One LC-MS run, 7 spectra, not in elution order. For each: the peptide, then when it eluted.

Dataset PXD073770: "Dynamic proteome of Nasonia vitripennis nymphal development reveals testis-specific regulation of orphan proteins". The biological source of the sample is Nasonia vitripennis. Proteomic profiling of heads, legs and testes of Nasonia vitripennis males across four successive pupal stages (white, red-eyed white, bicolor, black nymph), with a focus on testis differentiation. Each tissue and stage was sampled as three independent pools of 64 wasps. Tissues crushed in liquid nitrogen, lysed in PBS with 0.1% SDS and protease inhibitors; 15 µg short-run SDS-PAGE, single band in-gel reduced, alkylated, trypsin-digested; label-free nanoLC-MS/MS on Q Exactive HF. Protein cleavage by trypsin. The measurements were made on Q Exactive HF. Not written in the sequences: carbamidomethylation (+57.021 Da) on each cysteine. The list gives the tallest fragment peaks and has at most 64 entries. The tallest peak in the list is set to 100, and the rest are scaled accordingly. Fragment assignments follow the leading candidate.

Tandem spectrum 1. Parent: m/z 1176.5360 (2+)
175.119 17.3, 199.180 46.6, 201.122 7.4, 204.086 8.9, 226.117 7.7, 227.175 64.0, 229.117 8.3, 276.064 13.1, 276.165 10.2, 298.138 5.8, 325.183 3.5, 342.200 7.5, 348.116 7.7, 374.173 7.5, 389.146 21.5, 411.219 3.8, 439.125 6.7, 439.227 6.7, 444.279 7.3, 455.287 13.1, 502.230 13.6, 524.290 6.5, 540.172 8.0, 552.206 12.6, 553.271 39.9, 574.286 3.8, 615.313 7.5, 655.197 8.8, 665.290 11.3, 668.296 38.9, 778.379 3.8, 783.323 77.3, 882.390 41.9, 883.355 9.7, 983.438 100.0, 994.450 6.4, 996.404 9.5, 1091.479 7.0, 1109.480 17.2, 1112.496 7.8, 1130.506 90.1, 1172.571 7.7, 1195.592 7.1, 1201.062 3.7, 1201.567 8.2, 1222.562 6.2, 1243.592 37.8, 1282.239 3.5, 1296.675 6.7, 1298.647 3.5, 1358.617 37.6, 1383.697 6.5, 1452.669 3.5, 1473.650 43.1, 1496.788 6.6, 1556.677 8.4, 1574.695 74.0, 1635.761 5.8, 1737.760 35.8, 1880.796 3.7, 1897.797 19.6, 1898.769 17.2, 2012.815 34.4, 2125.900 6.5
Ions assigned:
| m/z | ion |
|---|---|
| 175.119 | y(1)+ +R |
| 276.165 | y(2)+ +T |
| 439.227 | y(3)+ +Y |
| 553.271 | y(4)+ +N |
| 668.296 | y(5)+ +D |
| 783.323 | y(6)+ +D |
| 882.390 | y(7)+ +V |
| 983.438 | y(8)+ +T |
| 1130.506 | y(9)+ +F |
| 1243.592 | y(10)+ +L |
| 1358.617 | y(11)+ +D |
| 1473.650 | y(12)+ +D |
| 1574.695 | y(13)+ +T |
| 1737.760 | y(14)+ +Y |
| 1897.797 | y(15)+ +C |
| 2012.815 | y(16)+ +D |
| 2125.900 | y(17)+ +I |
| 227.175 | b(2)+ +LL |
| 455.287 | b(4)+ +ID |
| 615.313 | b(5)+ +C |
| 778.379 | b(6)+ +Y |
| 994.450 | b(8)+ +TD |
| 1109.480 | b(9)+ +D |
| 1222.562 | b(10)+ +L |
| 1112.496 | y(9)-H2O+ |
| 1556.677 | y(13)-H2O+ |
| 1091.479 | b(9)-H2O+ |
| 1452.669 | b(12)-H2O+ |
| 199.180 | a(2)+ |
| 201.122 | internal-TV |
| 229.117 | internal-ID |
| 276.064 | internal-DC |
| 342.200 | internal-LID |
| 389.146 | internal-IDC |
| 439.125 | internal-DCY |
| 502.230 | internal-LIDC |
| 540.172 | internal-DCYT |
Peptide: LLIDCYTDDLFTVDDNYTR (99%)
Elution time: 85.7 minutes

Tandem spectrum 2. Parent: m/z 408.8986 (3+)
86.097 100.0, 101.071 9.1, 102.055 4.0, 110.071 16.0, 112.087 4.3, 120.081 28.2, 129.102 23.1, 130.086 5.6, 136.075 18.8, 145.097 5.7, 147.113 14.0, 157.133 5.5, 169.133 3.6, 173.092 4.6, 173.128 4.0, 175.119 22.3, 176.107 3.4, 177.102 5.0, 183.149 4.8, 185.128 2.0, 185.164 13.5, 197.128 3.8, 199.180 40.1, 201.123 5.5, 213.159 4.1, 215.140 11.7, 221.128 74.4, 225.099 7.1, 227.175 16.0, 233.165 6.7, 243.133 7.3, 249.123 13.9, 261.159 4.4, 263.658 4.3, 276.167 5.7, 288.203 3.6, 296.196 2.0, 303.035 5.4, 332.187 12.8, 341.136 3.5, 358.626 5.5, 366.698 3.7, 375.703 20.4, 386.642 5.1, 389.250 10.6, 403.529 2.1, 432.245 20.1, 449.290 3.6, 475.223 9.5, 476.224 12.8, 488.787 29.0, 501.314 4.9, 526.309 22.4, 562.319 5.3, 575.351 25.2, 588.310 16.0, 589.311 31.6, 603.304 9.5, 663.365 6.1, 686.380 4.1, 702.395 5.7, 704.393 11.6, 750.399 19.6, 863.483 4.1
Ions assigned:
| m/z | ion |
|---|---|
| 175.119 | y(1)+ +R |
| 276.167 | y(2)+ +T |
| 389.250 | y(3)+ +L |
| 526.309 | y(4)+ +H |
| 263.658 | y(4)++ |
| 663.365 | y(5)+ +H |
| 332.187 | y(5)++ |
| 750.399 | y(6)+ +S |
| 375.703 | y(6)++ |
| 863.483 | y(7)+ +L |
| 432.245 | y(7)++ |
| 488.787 | y(8)++ +L |
| 249.123 | b(2)+ +TF |
| 562.319 | b(5)+ +LLS |
| 366.698 | y(6)-H2O++ |
| 221.128 | a(2)+ |
| 173.128 | internal-LS-CO |
| 197.128 | internal-LT-H2O |
| 199.180 | internal-LL-CO |
| 201.123 | internal-LS |
| 215.140 | internal-LT |
| 225.099 | internal-SH |
| 227.175 | internal-LL |
| 233.165 | internal-FL-CO |
| 261.159 | internal-FL |
| 86.097 | imm L/I |
| 110.071 | imm H |
| 112.087 | imm R-NH3 |
| 120.081 | imm F |
Peptide: TFLLSHHLTR (99%)
Elution time: 33.6 minutes

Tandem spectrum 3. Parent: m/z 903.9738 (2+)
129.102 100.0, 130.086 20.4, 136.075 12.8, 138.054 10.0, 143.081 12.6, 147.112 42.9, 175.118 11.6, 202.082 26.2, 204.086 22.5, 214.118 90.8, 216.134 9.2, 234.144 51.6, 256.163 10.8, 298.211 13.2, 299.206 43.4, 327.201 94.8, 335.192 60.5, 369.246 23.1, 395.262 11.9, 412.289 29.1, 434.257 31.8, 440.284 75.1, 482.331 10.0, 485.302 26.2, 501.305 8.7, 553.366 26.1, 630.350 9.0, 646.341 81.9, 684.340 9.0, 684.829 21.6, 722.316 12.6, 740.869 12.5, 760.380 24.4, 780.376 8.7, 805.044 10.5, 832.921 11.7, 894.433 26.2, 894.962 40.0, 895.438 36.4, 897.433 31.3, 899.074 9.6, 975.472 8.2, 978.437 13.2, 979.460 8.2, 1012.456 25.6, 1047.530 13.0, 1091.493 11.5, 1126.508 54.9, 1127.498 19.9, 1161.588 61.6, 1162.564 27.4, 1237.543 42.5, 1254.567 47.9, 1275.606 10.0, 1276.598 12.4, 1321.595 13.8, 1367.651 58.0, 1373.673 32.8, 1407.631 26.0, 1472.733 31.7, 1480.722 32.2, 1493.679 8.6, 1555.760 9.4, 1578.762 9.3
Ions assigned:
| m/z | ion |
|---|---|
| 147.112 | y(1)+ +K |
| 234.144 | y(2)+ +S |
| 335.192 | y(3)+ +T |
| 434.257 | y(4)+ +V |
| 646.341 | y(6)+ +PD |
| 760.380 | y(7)+ +N |
| 897.433 | y(8)+ +H |
| 1012.456 | y(9)+ +D |
| 1126.508 | y(10)+ +N |
| 1254.567 | y(11)+ +Q |
| 1367.651 | y(12)+ +L |
| 1480.722 | y(13)+ +L |
| 740.869 | y(13)++ |
| 832.921 | y(15)++ +AL |
| 143.081 | b(2)+ +AA |
| 214.118 | b(3)+ +A |
| 327.201 | b(4)+ +L |
| 440.284 | b(5)+ +L |
| 553.366 | b(6)+ +L |
| 1161.588 | b(11)+ |
| 1373.673 | b(13)+ +PD |
| 1472.733 | b(14)+ +V |
| 129.102 | y(1)-H2O+ |
| 130.086 | y(1)-NH3+ |
| 216.134 | y(2)-H2O+ |
| 1237.543 | y(11)-NH3+ |
| 1555.760 | b(15)-H2O+ |
| 299.206 | a(4)+ |
| 412.289 | a(5)+ |
| 894.962 | prec-H2O++ |
| 256.163 | internal-AAL |
| 298.211 | internal-ALL |
| 369.246 | internal-AALL |
Peptide: AAALLLQNDHNPDVTSK (99%)
Elution time: 41.0 minutes

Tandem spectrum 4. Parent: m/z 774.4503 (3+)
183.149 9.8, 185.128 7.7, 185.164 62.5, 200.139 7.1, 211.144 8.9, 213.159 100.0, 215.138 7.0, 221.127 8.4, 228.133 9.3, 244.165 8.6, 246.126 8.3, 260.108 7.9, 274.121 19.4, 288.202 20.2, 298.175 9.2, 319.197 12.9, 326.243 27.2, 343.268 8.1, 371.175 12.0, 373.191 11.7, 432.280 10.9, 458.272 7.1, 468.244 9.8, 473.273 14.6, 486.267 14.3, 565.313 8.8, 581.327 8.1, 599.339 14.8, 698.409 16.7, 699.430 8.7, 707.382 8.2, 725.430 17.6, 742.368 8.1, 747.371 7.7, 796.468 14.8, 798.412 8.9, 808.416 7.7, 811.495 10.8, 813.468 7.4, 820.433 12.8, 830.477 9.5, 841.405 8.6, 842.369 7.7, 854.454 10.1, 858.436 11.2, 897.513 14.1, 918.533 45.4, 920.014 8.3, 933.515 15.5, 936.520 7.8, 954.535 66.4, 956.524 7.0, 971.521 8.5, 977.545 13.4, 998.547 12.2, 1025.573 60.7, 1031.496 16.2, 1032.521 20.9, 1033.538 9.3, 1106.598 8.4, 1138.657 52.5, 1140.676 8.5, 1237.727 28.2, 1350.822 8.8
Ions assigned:
| m/z | ion |
|---|---|
| 319.197 | y(3)+ +TAK |
| 432.280 | y(4)+ +I |
| 725.430 | y(7)+ +GHV |
| 796.468 | y(8)+ +A |
| 897.513 | y(9)+ +T |
| 954.535 | y(10)+ +G |
| 1025.573 | y(11)+ +A |
| 1138.657 | y(12)+ +I |
| 1237.727 | y(13)+ +V |
| 813.468 | y(17)++ |
| 918.533 | y(19)++ +PL |
| 998.547 | y(20)++ +C |
| 213.159 | b(2)+ +VL |
| 326.243 | b(3)+ +L |
| 971.521 | b(9)+ |
| 200.139 | y(2)-H2O+ |
| 936.520 | y(10)-H2O+ |
| 565.313 | b(5)-H2O+ |
| 185.164 | a(2)+ |
| 183.149 | internal-PL-CO |
| 185.128 | internal-IA |
| 211.144 | internal-PL |
| 215.138 | internal-TL |
| 246.126 | internal-LC-CO |
| 274.121 | internal-LC |
| 298.175 | internal-PLS |
| 371.175 | internal-LCP |
| 599.339 | internal-PLSSTL |
Peptide: VLLCPLSSTLVIAGTAGHVITAK (99%)
Elution time: 82.3 minutes

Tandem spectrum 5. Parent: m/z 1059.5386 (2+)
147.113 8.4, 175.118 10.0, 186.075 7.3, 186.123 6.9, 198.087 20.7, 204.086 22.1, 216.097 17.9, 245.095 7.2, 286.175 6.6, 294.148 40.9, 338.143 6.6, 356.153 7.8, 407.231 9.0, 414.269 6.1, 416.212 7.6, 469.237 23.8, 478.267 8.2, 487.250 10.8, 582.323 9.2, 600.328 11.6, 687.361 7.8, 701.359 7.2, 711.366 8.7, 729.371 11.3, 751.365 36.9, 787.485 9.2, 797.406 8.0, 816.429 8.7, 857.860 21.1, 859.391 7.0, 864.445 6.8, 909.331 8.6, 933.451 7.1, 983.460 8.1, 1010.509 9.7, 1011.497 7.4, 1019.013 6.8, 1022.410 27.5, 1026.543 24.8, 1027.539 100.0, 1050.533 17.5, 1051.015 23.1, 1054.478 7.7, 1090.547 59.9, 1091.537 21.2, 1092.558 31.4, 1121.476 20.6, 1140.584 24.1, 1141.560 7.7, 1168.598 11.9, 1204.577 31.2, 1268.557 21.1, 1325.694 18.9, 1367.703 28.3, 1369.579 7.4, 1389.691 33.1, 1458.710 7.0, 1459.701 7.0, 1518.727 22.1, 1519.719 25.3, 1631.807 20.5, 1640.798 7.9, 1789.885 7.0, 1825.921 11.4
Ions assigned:
| m/z | ion |
|---|---|
| 147.113 | y(1)+ +K |
| 294.148 | y(2)+ +M(+15.99) |
| 407.231 | y(3)+ +I |
| 478.267 | y(4)+ +A |
| 751.365 | y(7)+ +GSE |
| 864.445 | y(8)+ +I |
| 1090.547 | y(10)+ +PE |
| 1204.577 | y(11)+ +N |
| 1389.691 | y(13)+ +GK |
| 1518.727 | y(14)+ +E |
| 1631.807 | y(15)+ +L |
| 816.429 | y(15)++ |
| 1789.885 | y(17)+ +SA |
| 216.097 | b(3)+ +GSA |
| 416.212 | b(5)+ +LS |
| 487.250 | b(6)+ +A |
| 600.328 | b(7)+ +L |
| 729.371 | b(8)+ +E |
| 1367.703 | b(14)+ |
| 1640.798 | b(17)+ +GSE |
| 414.269 | y(4)-CH4SO+ |
| 687.361 | y(7)-CH4SO+ |
| 1026.543 | y(10)-CH4SO+ |
| 1140.584 | y(11)-CH4SO+ |
| 1325.694 | y(13)-CH4SO+ |
| 198.087 | b(3)-H2O+ |
| 469.237 | b(6)-H2O+ |
| 582.323 | b(7)-H2O+ |
| 711.366 | b(8)-H2O+ |
| 1010.509 | b(11)-H2O+ |
| 1011.497 | b(11)-NH3+ |
| 1027.539 | prec-CH4SO++ |
| 1050.533 | prec-H2O++ |
| 1051.015 | prec-NH3++ |
| 186.123 | internal-GK |
| 1519.719 | y(14)+ isotope |
Peptide: GSALSALEGKNPEIGSEAIM(+15.99)K (99%)
Elution time: 54.8 minutes

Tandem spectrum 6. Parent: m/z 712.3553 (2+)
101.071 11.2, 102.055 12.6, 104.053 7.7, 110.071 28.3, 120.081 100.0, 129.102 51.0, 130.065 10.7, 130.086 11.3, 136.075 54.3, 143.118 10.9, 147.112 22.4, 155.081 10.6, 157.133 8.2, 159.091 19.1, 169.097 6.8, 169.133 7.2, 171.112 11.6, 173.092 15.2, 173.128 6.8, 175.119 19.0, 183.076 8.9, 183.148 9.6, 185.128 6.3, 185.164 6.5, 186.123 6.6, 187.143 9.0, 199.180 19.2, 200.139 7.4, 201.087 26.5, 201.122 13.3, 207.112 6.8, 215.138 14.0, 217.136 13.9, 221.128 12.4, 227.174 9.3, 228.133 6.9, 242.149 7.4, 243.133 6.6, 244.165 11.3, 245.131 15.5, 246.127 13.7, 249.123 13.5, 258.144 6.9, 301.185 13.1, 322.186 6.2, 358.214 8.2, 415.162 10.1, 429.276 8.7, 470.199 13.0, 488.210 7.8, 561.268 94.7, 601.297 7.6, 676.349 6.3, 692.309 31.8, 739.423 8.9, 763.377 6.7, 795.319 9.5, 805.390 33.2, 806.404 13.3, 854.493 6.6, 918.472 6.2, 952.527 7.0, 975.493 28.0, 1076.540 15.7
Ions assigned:
| m/z | ion |
|---|---|
| 147.112 | y(1)+ +K |
| 561.268 | y(5)+ |
| 692.309 | y(6)+ +M |
| 805.390 | y(7)+ +L |
| 918.472 | y(8)+ +I |
| 975.493 | y(9)+ +G |
| 1076.540 | y(10)+ +T |
| 201.087 | b(2)+ +EA |
| 129.102 | y(1)-H2O+ |
| 130.086 | y(1)-NH3+ |
| 258.144 | y(2)-H2O+ |
| 183.076 | b(2)-H2O+ |
| 488.210 | b(5)-H2O+ |
| 601.297 | b(6)-H2O+ |
| 102.055 | a(1)+ |
| 173.092 | a(2)+ |
| 143.118 | internal-GI-CO |
| 155.081 | internal-PG |
| 171.112 | internal-GI |
| 199.180 | internal-IL-CO |
| 217.136 | internal-LM-CO |
| 221.128 | internal-FT-CO |
| 227.174 | internal-IL |
| 245.131 | internal-LM |
| 249.123 | internal-FT |
| 358.214 | internal-ILM |
| 415.162 | internal-PGME |
| 104.053 | imm M |
| 120.081 | imm F |
Peptide: EAFTGILMPGMEK (99%)
Elution time: 78.3 minutes

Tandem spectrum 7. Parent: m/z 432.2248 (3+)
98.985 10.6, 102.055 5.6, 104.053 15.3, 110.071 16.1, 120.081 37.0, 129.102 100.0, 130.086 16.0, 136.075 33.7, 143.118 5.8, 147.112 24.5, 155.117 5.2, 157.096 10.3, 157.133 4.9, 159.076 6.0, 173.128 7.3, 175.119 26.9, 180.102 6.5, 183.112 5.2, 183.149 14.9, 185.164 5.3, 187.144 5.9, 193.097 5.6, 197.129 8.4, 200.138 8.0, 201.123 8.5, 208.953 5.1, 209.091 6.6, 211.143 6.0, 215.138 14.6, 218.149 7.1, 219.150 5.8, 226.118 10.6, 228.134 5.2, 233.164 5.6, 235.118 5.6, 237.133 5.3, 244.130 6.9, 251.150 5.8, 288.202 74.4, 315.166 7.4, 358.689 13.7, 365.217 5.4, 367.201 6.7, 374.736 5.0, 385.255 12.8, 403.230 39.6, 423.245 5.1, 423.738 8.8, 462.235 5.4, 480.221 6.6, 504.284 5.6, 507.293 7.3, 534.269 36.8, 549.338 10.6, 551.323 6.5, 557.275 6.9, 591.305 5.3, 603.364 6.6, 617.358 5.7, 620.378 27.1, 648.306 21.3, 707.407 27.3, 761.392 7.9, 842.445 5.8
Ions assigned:
| m/z | ion |
|---|---|
| 175.119 | y(1)+ +R |
| 288.202 | y(2)+ +L |
| 403.230 | y(3)+ +D |
| 534.269 | b(5)+ |
| 648.306 | b(6)+ +N |
| 761.392 | b(7)+ +I |
| 480.221 | internal-HVEN |
| 102.055 | imm E |
| 104.053 | imm M |
| 110.071 | imm H |
Peptide: APHVENIMDLR (99%)
Elution time: 49.5 minutes